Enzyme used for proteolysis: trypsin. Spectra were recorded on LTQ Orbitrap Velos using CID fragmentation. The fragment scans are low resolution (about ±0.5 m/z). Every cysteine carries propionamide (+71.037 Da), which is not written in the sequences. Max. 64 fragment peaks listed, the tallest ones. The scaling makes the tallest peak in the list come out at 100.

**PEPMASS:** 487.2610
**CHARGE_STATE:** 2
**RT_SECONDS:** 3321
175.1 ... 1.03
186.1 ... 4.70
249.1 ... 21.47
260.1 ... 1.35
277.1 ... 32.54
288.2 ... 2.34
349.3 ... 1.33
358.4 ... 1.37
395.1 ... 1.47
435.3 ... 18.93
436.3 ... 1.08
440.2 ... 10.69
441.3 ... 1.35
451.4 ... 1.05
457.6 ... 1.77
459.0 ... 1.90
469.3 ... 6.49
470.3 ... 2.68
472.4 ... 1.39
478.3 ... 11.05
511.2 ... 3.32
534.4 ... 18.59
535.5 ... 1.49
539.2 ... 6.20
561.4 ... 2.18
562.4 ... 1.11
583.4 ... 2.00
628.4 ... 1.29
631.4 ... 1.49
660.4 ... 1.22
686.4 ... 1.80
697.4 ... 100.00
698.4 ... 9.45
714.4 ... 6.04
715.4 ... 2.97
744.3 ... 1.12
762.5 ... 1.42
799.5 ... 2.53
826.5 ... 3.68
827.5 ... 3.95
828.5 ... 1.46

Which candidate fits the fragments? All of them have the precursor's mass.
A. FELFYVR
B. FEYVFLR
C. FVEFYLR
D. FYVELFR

B fits best.

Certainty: very strong
Ions assigned:
| m/z | ion |
|---|---|
| 288.2 | y2 |
| 435.3 | y3 |
| 534.4 | y4 |
| 697.4 | y5 |
| 826.5 | y6 |
| 277.1 | b2 |
| 440.2 | b3 |
| 539.2 | b4 |
| 799.5 | b6 |
| 249.1 | a2 |
| 511.2 | a4 |
| 478.3 | prec-H2O++ |
| 436.3 | y3 13C |
| 441.3 | b3 13C |
| 535.5 | y4 13C |
| 698.4 | y5 13C |